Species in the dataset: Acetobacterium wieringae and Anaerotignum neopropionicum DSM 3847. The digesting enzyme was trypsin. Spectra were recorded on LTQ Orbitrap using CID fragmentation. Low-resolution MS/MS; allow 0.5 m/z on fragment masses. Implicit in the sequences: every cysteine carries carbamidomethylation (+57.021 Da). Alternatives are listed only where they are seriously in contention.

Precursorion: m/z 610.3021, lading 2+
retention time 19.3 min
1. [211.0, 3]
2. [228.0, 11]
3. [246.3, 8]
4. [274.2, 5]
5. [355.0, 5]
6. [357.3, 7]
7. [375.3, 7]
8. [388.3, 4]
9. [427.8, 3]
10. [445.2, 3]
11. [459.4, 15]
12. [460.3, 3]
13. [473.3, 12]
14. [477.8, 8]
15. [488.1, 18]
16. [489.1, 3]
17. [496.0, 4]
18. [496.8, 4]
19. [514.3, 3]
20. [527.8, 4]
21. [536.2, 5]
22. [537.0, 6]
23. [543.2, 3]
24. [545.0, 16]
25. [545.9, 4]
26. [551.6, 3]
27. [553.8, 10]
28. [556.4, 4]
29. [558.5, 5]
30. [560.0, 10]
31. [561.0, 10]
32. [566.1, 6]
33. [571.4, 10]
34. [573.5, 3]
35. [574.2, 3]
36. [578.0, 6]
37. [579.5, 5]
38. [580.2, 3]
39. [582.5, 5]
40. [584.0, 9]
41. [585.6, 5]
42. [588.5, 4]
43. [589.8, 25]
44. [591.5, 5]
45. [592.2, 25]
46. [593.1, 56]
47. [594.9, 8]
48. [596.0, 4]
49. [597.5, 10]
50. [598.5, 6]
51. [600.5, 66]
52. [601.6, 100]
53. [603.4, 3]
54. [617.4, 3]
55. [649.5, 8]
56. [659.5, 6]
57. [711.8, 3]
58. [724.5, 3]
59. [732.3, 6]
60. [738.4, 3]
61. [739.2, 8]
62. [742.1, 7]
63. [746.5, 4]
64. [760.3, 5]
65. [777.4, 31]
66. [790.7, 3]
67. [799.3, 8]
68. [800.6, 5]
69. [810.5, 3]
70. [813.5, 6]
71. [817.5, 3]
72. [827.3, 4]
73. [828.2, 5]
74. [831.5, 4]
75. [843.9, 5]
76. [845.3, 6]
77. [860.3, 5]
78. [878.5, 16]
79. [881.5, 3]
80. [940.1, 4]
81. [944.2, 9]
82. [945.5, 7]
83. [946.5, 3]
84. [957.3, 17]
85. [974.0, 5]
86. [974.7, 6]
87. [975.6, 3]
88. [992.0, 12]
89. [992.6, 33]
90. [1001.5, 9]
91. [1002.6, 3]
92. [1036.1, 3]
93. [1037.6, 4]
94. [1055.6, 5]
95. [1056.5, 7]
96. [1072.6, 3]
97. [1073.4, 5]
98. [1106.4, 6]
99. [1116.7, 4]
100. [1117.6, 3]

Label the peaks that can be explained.
b2-NH3 (211.0), b2 (228.0), y2 (246.3), y3 (375.3), y4 (488.1), y4 13C (489.1), y9(2+) (553.8), p-H2O(2+) (601.6), y5 (617.4), b6 (732.3), y6-NH3 (760.3), y6 (777.4), b7-H2O (827.3), b7 (845.3), y7 (878.5), b8-NH3 (957.3), y8 (992.6), b9-NH3 (1056.5), b9 (1073.4)

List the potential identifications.
LNNTCELEVK (prob. 99%)

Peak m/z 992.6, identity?
The signal at m/z 992.6 corresponds to y8, namely the last 8 residues (NTCELEVK), charge 1+.